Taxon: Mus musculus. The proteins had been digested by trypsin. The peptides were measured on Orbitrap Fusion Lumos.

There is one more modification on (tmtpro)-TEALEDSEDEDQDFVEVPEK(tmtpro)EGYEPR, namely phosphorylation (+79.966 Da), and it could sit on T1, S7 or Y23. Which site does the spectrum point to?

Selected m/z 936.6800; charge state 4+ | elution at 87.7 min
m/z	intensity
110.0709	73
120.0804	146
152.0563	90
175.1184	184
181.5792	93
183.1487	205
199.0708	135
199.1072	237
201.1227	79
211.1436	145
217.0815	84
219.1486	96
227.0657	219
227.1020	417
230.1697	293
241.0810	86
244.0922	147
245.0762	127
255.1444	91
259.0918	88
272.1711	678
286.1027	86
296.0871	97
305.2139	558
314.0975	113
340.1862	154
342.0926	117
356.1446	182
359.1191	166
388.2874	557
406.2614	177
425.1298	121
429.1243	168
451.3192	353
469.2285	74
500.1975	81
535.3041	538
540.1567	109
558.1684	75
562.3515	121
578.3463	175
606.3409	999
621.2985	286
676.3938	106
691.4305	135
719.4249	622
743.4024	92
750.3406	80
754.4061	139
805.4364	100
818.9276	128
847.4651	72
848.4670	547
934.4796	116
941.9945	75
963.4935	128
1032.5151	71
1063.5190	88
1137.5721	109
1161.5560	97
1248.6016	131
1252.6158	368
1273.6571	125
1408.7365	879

S7 fits b3 at 606.3409, b4 at 719.4249 and b5 at 848.4670; the alternative, T1, fails to. The ion evidence from y5 at 621.2985, y10^2 at 754.4061 and y9 at 1408.7365 matches a modified S7 and not a modification on Y23. The modification is located at S7, i.e. (tmtpro)-TEALEDS(ph)EDEDQDFVEVPEK(tmtpro)EGYEPR.

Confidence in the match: near certain
Marked peaks: 606.3409: b3 | 1408.7365: y9 | 272.1711: y2 | 719.4249: b4 | 305.2139: whole tag | 848.4670: b5 | 535.3041: b2 | 227.1020: internal-PE | 621.2985: y5 | 199.1072: internal-PE-CO | 227.0657: internal-ED-H2O | 175.1184: y1 | 406.2614: b1 | 578.3463: a3 | 359.1191: internal-DQD | 244.0922: internal-DQ | 120.0804: imm F | 754.4061: y10^2 | 691.4305: a4 | 963.4935: b6 | 818.9276: y11^2 | 245.0762: internal-ED | 562.3515: internal-EK(tmtpro) | 1161.5560: b8-H3PO4 | 255.1444: y2-NH3 | 217.0815: internal-ED-CO | 750.3406: y6 | 941.9945: y13^2 | 1032.5151: b7-H3PO4